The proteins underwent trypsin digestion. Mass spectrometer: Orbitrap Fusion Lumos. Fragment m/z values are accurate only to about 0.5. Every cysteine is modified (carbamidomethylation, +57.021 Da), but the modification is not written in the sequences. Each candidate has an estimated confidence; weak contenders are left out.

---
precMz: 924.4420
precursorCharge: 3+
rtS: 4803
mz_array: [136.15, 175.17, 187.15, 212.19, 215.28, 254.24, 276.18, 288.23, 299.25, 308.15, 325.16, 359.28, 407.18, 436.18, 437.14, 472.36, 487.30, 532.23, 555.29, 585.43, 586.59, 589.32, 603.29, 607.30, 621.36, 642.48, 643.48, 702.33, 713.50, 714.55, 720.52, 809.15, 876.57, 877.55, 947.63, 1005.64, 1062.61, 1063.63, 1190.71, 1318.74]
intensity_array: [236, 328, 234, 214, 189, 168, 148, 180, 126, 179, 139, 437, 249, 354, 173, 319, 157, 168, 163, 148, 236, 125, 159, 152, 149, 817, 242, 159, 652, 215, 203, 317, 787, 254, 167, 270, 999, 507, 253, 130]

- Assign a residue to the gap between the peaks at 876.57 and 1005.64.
  The observed gap, 129.07, agrees with the residue mass of glutamate (E), 129.04.

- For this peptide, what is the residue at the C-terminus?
  Arginine, written R.

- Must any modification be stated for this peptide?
  Yes, this peptide carries oxidation on M9.

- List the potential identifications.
  1. LTGYDAVCM[Oxidation]QPNSGAQGEYAGLLAIR	99%

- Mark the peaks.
  * 175.17 = y1 +R
* 288.23 = y2 +I
* 359.28 = y3 +A
* 472.36 = y4 +L
* 585.43 = y5 +L
* 642.48 = y6 +G
* 713.50 = y7 +A
* 876.57 = y8 +Y
* 1005.64 = y9 +E
* 1062.61 = y10 +G
* 1190.71 = y11 +Q
* 1318.74 = y13 +GA
* 809.15 = y16²⁺ +PNS
* 215.28 = b2 +LT
* 621.36 = b6
* 720.52 = b7 +V
* 254.24 = b3-H2O
* 603.29 = b6-H2O
* 702.33 = b7-H2O
* 187.15 = a2
* 532.23 = b5-H2O or y10²⁺
* 136.15 = immonium Y
* 643.48 = y6 13C
* 714.55 = y7 13C
* 877.55 = y8 13C
* 1063.63 = y10 13C

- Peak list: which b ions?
  b2, b6 and b7.

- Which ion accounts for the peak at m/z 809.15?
  At m/z 809.15 the ion is y16²⁺, which denotes the last 16 residues (PNSGAQGEYAGLLAIR), charge 2+.